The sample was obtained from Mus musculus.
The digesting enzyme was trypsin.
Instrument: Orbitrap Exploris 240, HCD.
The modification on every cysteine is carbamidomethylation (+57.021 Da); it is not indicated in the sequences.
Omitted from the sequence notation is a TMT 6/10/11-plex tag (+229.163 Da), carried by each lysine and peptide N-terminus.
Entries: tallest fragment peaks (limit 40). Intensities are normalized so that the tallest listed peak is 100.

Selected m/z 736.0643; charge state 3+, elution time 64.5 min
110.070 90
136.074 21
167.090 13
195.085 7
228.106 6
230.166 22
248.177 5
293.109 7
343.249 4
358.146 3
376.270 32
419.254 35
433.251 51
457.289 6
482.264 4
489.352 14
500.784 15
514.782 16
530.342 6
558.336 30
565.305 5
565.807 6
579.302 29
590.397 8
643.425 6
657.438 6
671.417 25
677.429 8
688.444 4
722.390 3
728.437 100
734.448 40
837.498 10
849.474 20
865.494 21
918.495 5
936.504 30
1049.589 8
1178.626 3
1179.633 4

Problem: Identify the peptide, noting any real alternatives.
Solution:
1) LNTIGHYEISN[+0.9840]GSTIK (99%)

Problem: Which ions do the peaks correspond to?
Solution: 110.070 (H immonium), 136.074 (Y immonium), 167.090 (GH-CO internal), 195.085 (GH internal), 230.166 (intact tag), 293.109 (YE internal), 343.249 (b1), 358.146 (GHY internal), 376.270 (y1), 433.251 (b6(2+)), 457.289 (b2), 489.352 (y2), 514.782 (b7(2+)), 530.342 (a3), 558.336 (b3), 579.302 (b8(2+)), 590.397 (y3), 643.425 (a4), 671.417 (b4), 677.429 (y4), 728.437 (b5), 734.448 (y5), 837.498 (a6), 849.474 (y6), 865.494 (b6), 918.495 (y7-H2O), 936.504 (y7), 1049.589 (y8), 1178.626 (y9), 1179.633 (y9 iso1)